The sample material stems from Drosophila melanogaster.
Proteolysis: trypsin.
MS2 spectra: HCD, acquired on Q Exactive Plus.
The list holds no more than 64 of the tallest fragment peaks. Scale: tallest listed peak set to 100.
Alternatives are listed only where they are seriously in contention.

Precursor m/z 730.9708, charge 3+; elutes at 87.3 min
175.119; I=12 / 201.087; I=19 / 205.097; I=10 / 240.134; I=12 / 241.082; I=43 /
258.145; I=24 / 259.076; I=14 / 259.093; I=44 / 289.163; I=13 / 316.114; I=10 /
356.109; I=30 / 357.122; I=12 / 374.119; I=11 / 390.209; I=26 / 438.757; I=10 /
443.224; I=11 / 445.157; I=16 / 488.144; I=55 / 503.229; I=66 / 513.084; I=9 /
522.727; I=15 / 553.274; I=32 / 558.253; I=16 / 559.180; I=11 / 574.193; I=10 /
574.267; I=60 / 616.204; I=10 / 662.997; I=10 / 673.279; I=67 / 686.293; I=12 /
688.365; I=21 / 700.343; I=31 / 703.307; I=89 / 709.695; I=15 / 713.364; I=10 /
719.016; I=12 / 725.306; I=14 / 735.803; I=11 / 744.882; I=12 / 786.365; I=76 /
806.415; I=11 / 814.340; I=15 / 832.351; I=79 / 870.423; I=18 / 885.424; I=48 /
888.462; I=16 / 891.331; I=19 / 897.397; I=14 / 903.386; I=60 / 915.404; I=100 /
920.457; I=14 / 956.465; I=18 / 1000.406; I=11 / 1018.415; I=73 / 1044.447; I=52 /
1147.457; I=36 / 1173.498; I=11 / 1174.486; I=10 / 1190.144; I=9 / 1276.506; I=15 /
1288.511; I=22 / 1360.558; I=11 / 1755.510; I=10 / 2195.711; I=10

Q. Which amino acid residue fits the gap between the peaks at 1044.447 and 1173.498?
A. Gap 129.051: glutamate (E), residue mass 129.043.

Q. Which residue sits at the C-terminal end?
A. K = lysine.

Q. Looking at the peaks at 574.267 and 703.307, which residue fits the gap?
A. The residue mass of glutamate (E) is 129.043, which matches the gap of 129.040.

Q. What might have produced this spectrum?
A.
#1 KENADDLEEEDAEEAC[+125.0477]QK, 0.99

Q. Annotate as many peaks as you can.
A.
m/z 503.229: y3
m/z 574.267: y4
m/z 703.307: y5
m/z 832.351: y6
m/z 903.386: y7
m/z 1018.415: y8
m/z 1147.457: y9
m/z 1276.506: y10
m/z 258.145: b2
m/z 443.224: b4
m/z 558.253: b5
m/z 673.279: b6
m/z 786.365: b7
m/z 915.404: b8
m/z 1044.447: b9
m/z 522.727: b9^2
m/z 1173.498: b10
m/z 1288.511: b11
m/z 814.340: y6-18
m/z 1000.406: y8-18
m/z 240.134: b2-18
m/z 897.397: b8-18
m/z 735.803: b13-18^2
m/z 201.087: int AE
m/z 241.082: int EE-18
m/z 259.093: int EE
m/z 316.114: int EDA
m/z 356.109: int EED-18
m/z 357.122: int C[+125.0477]Q
m/z 374.119: int EED
m/z 445.157: int EEDA

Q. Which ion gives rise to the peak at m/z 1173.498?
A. Peak at m/z 1173.498, assigned b10: the first 10 residues (KENADDLEEE), charge 1+.

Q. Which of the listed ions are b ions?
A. b2, b4, b5, b6, b7, b8, b9, b10 and b11.